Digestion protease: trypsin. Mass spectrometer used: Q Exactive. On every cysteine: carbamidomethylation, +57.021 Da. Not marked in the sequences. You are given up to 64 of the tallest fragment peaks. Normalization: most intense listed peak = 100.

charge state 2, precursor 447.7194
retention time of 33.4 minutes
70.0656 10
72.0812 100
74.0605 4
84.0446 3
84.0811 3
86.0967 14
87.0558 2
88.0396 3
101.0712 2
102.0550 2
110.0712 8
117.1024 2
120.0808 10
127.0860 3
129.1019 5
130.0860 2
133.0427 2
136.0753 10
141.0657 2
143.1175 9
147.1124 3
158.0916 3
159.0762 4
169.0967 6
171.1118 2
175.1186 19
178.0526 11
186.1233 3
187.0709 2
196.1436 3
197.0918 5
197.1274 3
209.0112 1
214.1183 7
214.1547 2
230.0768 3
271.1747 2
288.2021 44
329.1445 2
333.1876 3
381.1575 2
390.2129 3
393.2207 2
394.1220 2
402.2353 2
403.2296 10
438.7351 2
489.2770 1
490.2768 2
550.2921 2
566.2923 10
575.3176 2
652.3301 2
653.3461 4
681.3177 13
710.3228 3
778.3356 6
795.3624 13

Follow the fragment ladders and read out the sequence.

Precursor m/z 447.7194 at 2+ works out to 893.424 Da neutral mass.

y series, read from the C-terminus, beginning at water plus a proton (19.018):
y1 175.1186: +156.1008 = R
y2 288.2021: +113.0835 = L/I
y3 403.2296: +115.0275 = D
y4 566.2923: +163.0627 = Y
y5 681.3177: +115.0254 = D
y6 795.3624: +114.0447 = N
What is left from the last y ion to MH+: 99.07 = V

b ladder, starting at 1.007 for a proton, read from the N-terminus:
b2 214.1183: +213.1110 = a gap that could be G + R, or N + V
b3 329.1445: +115.0262 = D

The peptide in the match is VNDYDIR, at 893.424 Da by calculation. The steps do not tell L from I, so the letters chosen there are not shown by the ladders.

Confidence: secure
Explained peaks: immonium V = 72.08, immonium L/I = 86.10, immonium N = 87.06, immonium D = 88.04, immonium Y = 136.08, y(1)-NH3 = 158.09, y(1) = 175.12, a(2) = 186.12, b(2)-NH3 = 197.09, b(2) = 214.12, internal ND = 230.08, y(2)-NH3 = 271.17, y(2) = 288.20, b(3) = 329.14, internal DYD = 394.12, y(3) = 403.23, y(4) = 566.29, y(5) = 681.32, y(6)-NH3 = 778.34, y(6) = 795.36